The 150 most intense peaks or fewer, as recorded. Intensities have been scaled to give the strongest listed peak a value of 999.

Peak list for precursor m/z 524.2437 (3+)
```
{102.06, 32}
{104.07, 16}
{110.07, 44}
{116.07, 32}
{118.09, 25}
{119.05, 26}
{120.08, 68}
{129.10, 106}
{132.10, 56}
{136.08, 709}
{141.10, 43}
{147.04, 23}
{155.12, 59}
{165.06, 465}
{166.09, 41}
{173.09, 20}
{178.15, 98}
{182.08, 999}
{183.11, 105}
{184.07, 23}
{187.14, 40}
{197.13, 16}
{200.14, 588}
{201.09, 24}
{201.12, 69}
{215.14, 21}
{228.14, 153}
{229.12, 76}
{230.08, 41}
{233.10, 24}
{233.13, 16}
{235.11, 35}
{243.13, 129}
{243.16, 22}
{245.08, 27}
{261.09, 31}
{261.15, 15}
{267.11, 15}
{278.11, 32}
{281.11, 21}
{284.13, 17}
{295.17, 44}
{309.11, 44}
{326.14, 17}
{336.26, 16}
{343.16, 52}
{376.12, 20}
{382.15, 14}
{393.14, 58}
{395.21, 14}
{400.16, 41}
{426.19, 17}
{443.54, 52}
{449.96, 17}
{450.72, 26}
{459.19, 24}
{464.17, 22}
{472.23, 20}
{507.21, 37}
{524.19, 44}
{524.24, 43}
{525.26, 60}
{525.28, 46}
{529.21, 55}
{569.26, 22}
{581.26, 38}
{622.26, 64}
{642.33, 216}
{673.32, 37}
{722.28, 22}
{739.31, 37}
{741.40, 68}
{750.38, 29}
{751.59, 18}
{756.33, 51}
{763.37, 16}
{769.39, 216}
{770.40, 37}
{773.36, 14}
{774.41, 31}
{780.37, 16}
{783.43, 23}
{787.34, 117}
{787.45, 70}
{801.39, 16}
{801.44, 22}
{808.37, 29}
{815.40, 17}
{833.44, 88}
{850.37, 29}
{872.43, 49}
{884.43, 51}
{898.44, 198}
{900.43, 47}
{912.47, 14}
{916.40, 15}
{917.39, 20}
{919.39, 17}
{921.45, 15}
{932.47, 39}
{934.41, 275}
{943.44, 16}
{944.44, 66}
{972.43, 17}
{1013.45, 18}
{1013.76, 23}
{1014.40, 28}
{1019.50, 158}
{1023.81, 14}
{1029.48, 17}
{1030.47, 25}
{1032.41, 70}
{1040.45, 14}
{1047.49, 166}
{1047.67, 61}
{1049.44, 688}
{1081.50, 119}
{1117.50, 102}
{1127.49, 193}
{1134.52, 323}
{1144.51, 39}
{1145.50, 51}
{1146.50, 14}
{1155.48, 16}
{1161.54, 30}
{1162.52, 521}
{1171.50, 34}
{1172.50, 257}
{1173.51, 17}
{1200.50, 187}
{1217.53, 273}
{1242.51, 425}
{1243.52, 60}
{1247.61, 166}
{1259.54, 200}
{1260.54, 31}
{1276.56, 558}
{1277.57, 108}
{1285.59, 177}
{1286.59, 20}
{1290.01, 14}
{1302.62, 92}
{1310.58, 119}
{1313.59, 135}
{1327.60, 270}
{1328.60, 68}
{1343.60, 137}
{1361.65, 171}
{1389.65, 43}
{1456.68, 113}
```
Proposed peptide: NLDFHEKYNDLY
Chance of being right: 99%
Other possibilities: none in contention
PTMs: none | Elemental formula: C72H99N17O23 | Calculated mass: 1569.7100 Da | Share of listed intensity explained: 37% | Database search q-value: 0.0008 | Protein's organism: Homo sapiens | Neutral mass: 1569.709 Da | Residues whose order the peaks leave open: none
Peak assignments:
  102.06 immonium E
  110.07 immonium H
  120.08 immonium F
  136.08 immonium Y
  182.08 y1
  200.14 a2
  228.14 b2
  295.17 y2
  326.14 b3-NH3
  343.16 b3
  393.14 int. YND
  395.21 int. HEK
  400.16 int. DFH
  507.21 y4-NH3
  529.21 int. DFHE
  739.31 b6-NH3
  756.33 b6
  815.40 y6
  884.43 b7
  944.44 y7
  1019.50 a8
  1029.48 b8-H2O
  1030.47 b8-NH3
  1047.49 b8
  1081.50 y8
  1144.51 b9-NH3
  1161.54 b9
  1259.54 b10-NH3
  1260.54 b10-NH3 13C
  1276.56 b10
  1277.57 b10 13C
  1343.60 y10
  1361.65 a11
  1389.65 b11
  1456.68 y11

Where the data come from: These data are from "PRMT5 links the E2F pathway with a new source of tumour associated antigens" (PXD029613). The sample analysed here came from Homo sapiens. Digestion enzyme: none used. The data come from Orbitrap Fusion Lumos.